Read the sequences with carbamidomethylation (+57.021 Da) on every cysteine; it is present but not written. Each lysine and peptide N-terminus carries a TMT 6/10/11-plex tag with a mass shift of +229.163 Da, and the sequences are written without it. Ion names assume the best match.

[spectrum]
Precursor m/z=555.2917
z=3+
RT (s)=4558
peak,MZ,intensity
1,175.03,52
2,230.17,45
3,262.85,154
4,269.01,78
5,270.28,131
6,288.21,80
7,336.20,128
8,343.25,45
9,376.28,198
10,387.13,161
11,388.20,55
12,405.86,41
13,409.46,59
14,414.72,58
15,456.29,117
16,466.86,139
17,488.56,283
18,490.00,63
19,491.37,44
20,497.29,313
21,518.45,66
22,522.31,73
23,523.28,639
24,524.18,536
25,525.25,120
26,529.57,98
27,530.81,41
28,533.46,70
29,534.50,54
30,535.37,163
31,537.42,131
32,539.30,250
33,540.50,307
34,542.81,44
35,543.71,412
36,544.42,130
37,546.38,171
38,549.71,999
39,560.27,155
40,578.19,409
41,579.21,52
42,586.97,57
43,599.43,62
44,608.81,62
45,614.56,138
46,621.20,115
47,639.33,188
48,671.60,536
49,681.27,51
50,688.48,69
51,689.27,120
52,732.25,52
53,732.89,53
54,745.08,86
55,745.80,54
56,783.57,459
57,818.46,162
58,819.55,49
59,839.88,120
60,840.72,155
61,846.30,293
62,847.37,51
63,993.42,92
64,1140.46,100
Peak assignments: 175.03: y1 +R, 288.21: y2 +L, 387.13: y3 +V, 262.85: y4^2 +H, 671.60: y5 +F, 336.20: y5^2, 818.46: y6 +F, 466.86: y7^2 +N, 543.71: y9^2 +PG, 578.19: b3 +CST, 732.25: b5 +PG, 846.30: b6 +N, 993.42: b7 +F, 497.29: b7^2, 1140.46: b8 +F, 639.33: b9^2 +H, 689.27: b10^2 +V, 560.27: b3-H2O, 414.72: b6-H2O^2, 388.20: y3+i, 579.21: b3+i, 819.55: y6+i, 847.37: b6+i
Top hit: CSTPGNFFHVLR - near certain, 99%
Monoisotopic mass: 1662.8503 Da; Matched intensity: 37%; Stretches of unproven order: C1-T3, P4-G5

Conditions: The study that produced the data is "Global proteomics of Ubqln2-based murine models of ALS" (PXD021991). Species in the dataset: Homo sapiens and Mus musculus. Sample conditions: material: hippocampus; tmt channels: Ubqln2 knockout and wild type littermates mixed; method: TMT10-plex SPS-MS3, Orbitrap Fusion; fraction: 2. The protein sample was treated with trypsin for digestion. Method used for fragmentation: CID. Fragment m/z values are accurate only to about 0.5.